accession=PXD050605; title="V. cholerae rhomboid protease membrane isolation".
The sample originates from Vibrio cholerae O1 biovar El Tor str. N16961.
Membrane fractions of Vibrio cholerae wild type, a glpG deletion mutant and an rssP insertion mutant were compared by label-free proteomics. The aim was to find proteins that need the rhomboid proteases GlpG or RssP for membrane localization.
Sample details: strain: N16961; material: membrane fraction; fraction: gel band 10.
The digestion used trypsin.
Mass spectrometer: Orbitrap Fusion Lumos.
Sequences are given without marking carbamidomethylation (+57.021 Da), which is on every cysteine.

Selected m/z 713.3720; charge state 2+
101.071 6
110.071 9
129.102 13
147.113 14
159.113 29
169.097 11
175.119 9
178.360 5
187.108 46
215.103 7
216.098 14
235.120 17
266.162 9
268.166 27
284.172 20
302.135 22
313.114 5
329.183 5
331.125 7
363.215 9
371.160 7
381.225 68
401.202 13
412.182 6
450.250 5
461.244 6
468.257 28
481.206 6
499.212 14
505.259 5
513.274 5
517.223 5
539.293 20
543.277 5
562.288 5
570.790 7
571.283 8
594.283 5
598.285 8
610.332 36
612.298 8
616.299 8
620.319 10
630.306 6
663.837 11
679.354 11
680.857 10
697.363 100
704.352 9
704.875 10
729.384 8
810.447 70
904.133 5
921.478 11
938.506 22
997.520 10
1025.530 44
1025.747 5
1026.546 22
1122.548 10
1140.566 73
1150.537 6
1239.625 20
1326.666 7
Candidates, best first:
1. VSVDSQLSAASPHK, confident, 99%
Modifications: none; Calculated mass: 1424.7260 Da; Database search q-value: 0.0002; Source protein: Flagellar secretion chaperone FliS (fliS, Q9KQ65); Species: Vibrio cholerae; Measured neutral mass: 1424.729 Da; Order not shown by the fragments: none
Annotated peaks: 147.113 y1+, 284.172 y2+, 381.225 y3+, 468.257 y4+, 539.293 y5+, 610.332 y6+, 697.363 y7+, 810.447 y8+, 938.506 y9+, 1025.530 y10+, 513.274 y10++, 1140.566 y11+, 570.790 y11++, 1239.625 y12+, 620.319 y12++, 1326.666 y13+, 663.837 y13++, 187.108 b2+, 401.202 b4+, 616.299 b6+, 729.384 b7+, 129.102 y1-H2O+, 266.162 y2-H2O+, 363.215 y3-H2O+, 450.250 y4-H2O+, 679.354 y7-H2O+, 921.478 y9-NH3+, 461.244 y9-NH3++, 1122.548 y11-H2O+, 169.097 b2-H2O+, 268.166 b3-H2O+, 598.285 b6-H2O+, 159.113 a2+, 215.103 int(VD), 216.098 int(SQ), 235.120 int(PH), 302.135 int(SVD), 313.114 int(DSQ-H2O), 329.183 int(SQL), 331.125 int(DSQ), 101.071 immonium Q, 110.071 immonium H